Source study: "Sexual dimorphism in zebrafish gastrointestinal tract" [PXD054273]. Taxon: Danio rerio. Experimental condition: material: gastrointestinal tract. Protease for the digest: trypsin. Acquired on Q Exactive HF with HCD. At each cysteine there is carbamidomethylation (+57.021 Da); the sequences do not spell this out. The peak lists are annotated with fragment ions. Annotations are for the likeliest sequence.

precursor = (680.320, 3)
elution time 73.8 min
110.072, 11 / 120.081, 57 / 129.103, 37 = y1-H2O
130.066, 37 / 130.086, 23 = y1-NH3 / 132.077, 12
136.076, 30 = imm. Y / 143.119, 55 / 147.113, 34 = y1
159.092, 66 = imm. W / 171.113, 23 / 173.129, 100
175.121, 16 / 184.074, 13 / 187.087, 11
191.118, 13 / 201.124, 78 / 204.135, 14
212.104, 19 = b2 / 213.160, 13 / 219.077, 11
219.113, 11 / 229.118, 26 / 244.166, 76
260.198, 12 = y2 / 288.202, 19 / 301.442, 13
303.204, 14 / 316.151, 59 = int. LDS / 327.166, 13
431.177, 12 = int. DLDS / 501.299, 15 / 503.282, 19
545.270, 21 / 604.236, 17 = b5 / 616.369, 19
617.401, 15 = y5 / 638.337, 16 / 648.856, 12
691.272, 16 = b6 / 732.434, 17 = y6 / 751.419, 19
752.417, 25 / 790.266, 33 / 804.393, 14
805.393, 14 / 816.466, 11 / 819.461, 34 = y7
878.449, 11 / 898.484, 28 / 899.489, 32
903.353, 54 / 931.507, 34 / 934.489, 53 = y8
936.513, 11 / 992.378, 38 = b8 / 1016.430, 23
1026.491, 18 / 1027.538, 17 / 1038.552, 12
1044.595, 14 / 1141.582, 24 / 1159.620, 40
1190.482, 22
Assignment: NPNYDSWDLDSDIMLIK [secure, 99%]
PTMs: none | Molecular formula: C90H135N21O31S | Backbone bonds with an ion: 10 of 16 | Observed mass: 2037.938 Da